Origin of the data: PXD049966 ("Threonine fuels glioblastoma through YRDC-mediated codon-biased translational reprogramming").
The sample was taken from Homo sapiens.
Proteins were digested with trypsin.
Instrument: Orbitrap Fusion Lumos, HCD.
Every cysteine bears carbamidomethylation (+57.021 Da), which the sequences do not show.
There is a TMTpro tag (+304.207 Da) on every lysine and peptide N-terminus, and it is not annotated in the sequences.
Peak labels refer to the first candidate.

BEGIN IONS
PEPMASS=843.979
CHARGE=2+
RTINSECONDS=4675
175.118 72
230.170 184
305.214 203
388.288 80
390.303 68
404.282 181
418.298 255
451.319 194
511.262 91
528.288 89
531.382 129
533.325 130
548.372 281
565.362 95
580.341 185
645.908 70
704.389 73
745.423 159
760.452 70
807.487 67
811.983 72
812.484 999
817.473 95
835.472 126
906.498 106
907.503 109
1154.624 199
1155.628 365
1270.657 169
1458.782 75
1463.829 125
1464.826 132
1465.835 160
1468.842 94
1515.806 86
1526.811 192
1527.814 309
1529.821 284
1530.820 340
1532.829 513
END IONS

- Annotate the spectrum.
  175.118: y1
528.288: y5
1154.624: y11
418.298: b1
533.325: b2
704.389: b4
817.473: b5
511.262: y5-NH3
390.303: a1
305.214: tag ion

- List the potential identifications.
  LDGNLLTQPGQAR (99%)

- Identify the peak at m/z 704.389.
  Peak m/z 704.389 -> b4: the first 4 residues (LDGN), charge 1+.

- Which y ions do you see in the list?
  y1, y5 and y11.

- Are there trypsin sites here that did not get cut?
  None.